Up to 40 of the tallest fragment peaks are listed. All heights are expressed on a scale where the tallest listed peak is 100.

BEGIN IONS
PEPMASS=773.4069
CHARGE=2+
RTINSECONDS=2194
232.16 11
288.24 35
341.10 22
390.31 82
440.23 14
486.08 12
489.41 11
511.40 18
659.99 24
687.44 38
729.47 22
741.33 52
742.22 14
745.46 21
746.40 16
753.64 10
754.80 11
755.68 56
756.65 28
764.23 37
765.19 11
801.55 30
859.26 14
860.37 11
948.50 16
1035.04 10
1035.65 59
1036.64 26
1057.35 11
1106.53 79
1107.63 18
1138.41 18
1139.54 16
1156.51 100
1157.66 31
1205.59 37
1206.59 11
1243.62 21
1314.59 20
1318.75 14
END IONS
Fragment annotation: 1156.51 b(11) | 390.31 y(4) | 1106.53 y(11) | 1035.65 y(10) | 687.44 y(7) | 764.23 parent-H2O++ | 1205.59 y(12) | 1157.66 b(11) isotope | 801.55 y(8) | 1036.64 y(10) isotope | 659.99 y(13)++ | 341.10 b(3) | 745.46 b(7) | 1243.62 b(12) | 1314.59 b(13) | 1107.63 y(11) isotope | 511.40 b(5) | 948.50 y(9) | 859.26 b(8) | 440.23 b(4) | 1318.75 y(13) | 1057.35 b(10) | 1206.59 y(12) isotope | 232.16 y(2) | 489.41 y(5)
Sequence: VQLVASM[Oxidation]NPTVSAGR (confidence 0.99)
Modifications: oxidation on M7
Chemical formula: C64H112N20O22S
Theoretical neutral mass: 1544.7981 Da
Bonds covered: 11 of 14
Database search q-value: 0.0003
Source protein: Cytoplasmic dynein 2 heavy chain 1 (Tb11.02.0030, Q386R7)
Observed mass: 1544.799 Da
Order not fixed by the main ion series: V1-Q2, P9-T10, G14-R15

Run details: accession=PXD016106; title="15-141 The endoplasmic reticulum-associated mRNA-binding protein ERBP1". The sample was taken from Trypanosoma brucei. Sample details: material: bloodstream-form cells, affinity-purified protein complexes; extract: tandem affinity purification eluate. The proteins had been digested by trypsin. Fragmentation: CID; instrument: LTQ Orbitrap. Fragment tolerance: 0.5 m/z.